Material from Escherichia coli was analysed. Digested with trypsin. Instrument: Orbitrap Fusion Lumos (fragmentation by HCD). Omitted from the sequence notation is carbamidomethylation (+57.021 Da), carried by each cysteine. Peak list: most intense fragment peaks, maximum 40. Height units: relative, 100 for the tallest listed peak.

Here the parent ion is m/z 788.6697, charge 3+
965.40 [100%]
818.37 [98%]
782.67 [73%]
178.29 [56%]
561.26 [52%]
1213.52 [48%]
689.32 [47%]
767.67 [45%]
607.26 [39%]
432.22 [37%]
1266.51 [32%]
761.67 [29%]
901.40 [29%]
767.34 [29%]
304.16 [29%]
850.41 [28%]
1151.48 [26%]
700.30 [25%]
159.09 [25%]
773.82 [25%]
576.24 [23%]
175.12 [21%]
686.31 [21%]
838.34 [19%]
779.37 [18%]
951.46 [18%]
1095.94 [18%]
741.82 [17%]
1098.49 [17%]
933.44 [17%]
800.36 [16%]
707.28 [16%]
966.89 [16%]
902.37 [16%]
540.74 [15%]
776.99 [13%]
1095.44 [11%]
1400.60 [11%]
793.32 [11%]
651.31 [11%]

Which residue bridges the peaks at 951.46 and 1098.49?
The peaks are 147.03 apart, matching methionine (M) with oxidation with residue mass 147.04.

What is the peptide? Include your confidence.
{"IGEVHDGAATM[+15.9949]DWM[+15.9949]EQEQER": "99%"}

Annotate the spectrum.
175.12 (y1), 304.16 (y2), 432.22 (y3), 561.26 (y4), 689.32 (y5), 818.37 (y6), 965.40 (y7), 1151.48 (y8), 576.24 (y8 2+), 1266.51 (y9), 707.28 (y10 2+), 793.32 (y12 2+), 651.31 (b6), 779.37 (b8), 850.41 (b9), 951.46 (b10), 1098.49 (b11), 1213.52 (b12), 607.26 (b12 2+), 700.30 (b13 2+), 773.82 (b14 2+), 838.34 (b15 2+), 902.37 (b16 2+), 966.89 (b17 2+), 1095.44 (b19 2+), 800.36 (y6-H2O), 901.40 (y7-CH4SO), 933.44 (b10-H2O), 540.74 (b11-H2O 2+), 767.34 (p-CH4SO 3+), 782.67 (p-H2O 3+), 159.09 (imm(W)), 767.67 (p-CH4SO 3+ isotope), 1095.94 (b19 2+ isotope)

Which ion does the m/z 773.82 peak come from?
m/z 773.82 is b14 2+: the first 14 residues (IGEVHDGAATMDWM), charge 2+.